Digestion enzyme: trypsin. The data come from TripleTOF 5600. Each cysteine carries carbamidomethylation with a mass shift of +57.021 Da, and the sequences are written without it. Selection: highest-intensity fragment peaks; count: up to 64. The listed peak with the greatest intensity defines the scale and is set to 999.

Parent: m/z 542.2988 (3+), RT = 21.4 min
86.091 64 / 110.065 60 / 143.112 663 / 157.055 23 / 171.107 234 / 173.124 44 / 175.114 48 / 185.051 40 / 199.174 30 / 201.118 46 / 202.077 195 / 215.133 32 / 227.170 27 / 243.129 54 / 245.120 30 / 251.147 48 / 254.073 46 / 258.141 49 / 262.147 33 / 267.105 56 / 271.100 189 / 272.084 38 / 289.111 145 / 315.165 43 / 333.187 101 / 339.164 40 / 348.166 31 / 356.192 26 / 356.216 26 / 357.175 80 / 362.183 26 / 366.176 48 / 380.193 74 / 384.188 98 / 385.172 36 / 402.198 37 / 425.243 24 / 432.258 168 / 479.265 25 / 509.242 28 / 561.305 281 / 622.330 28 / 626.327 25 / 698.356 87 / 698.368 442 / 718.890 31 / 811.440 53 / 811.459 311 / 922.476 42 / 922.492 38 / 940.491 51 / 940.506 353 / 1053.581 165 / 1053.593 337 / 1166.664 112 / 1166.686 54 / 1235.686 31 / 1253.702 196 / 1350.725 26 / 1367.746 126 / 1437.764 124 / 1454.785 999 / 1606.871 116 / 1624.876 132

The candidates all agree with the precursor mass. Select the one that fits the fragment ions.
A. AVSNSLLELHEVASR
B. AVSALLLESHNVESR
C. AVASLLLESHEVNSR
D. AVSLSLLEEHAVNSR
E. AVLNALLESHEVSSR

AVSNSLLELHEVASR, choice A.

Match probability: 0.99
Peaks accounted for: 1454.785 [y13], 561.305 [y5], 1253.702 [y11], 432.258 [y4], 1053.581 [y9], 1624.876 [precursor], 1367.746 [y12], 1437.764 [y13-NH3], 1166.664 [y10], 333.187 [y3], 698.356 [y6], 380.193 [int(ELH)], 811.440 [y7], 940.491 [y8], 258.141 [b3], 922.476 [y8-H2O], 402.198 [int(SNSL)], 262.147 [y2], 718.890 [y13-H2O++], 1235.686 [y11-H2O], 245.120 [y2-NH3], 509.242 [int(ELHE)], 1350.725 [y12-NH3], 362.183 [int(ELH-H2O)], 479.265 [int(LHEV)]